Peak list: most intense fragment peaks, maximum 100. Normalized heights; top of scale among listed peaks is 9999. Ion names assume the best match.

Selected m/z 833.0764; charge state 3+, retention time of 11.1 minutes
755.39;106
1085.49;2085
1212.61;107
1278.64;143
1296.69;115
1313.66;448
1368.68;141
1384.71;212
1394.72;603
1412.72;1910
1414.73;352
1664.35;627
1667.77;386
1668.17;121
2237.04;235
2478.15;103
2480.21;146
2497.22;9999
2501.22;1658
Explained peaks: 1085.49 [y9] | 2237.04 [y19] | 1212.61 [b10] | 1313.66 [b11 +T] | 1412.72 [b12 +V] | 755.39 [b13^2 +P] | 1394.72 [b12-H2O] | 2497.22 [precursor]
Peptide call: FIMDKHPEITTVPYDSYQNAK
Confidence: probable, 90%
Other possibilities: none
Chemical formula: C113H169N27O35S
Monoisotopic mass: 2496.1995 Da
Precursor error: +3.1 ppm
Bonds covered: 5 of 20
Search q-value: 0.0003
Source protein: Putative ABC transporter arginine-binding protein 2 (artI, P30859)
Measured neutral mass: 2496.207 Da
Order taken from the database: F1-I2, M3-T10, Y14-K21

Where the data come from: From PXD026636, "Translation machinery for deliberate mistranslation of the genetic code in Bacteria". The sample was taken from Escherichia coli. Digestion protease: trypsin. Acquisition instrument: timsTOF Pro.